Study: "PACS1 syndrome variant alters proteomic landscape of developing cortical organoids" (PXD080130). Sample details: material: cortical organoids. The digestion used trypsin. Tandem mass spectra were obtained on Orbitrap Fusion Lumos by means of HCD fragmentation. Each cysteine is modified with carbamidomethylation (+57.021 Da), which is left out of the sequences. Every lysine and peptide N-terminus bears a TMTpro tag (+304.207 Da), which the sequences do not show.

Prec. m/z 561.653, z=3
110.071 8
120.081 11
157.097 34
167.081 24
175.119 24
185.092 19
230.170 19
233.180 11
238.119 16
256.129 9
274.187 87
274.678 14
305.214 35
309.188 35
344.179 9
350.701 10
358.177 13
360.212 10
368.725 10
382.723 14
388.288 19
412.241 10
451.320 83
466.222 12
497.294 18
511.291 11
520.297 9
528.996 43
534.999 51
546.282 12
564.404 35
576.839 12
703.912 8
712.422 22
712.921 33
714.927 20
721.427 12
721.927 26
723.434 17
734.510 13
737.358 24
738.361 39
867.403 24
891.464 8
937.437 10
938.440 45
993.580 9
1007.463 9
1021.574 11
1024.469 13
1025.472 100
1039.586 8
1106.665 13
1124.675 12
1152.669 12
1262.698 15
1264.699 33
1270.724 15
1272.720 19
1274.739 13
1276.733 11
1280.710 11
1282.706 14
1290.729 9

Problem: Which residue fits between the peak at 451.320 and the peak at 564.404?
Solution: They sit 113.084 apart, and that matches leucine or isoleucine (L/I) (residue mass 113.084).

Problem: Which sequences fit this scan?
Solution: {"SRS[Phospho]FSGLIK": "very likely"}

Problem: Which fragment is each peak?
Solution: 120.081 [F immonium], 274.678 [b2²⁺], 305.214 [cleaved tag], 309.188 [b3-H3PO4²⁺], 358.177 [b3²⁺], 382.723 [b4-H3PO4²⁺], 451.320 [y1], 466.222 [b5-H2O²⁺], 511.291 [b7-H3PO4²⁺], 528.996 [precursor-H3PO4³⁺], 564.404 [y2], 734.510 [y4], 1021.574 [b7-H3PO4]

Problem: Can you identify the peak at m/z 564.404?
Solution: m/z 564.404 is due to y2, that is, the last 2 residues (IK), charge 1+.

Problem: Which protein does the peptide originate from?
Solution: Rho GTPase-activating protein 19 (ARHGAP19, Q14CB8), residues 420 to 428.

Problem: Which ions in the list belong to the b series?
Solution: b2 and b3.

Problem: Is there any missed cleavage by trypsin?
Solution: Missed cleavage count: 1; located after R2.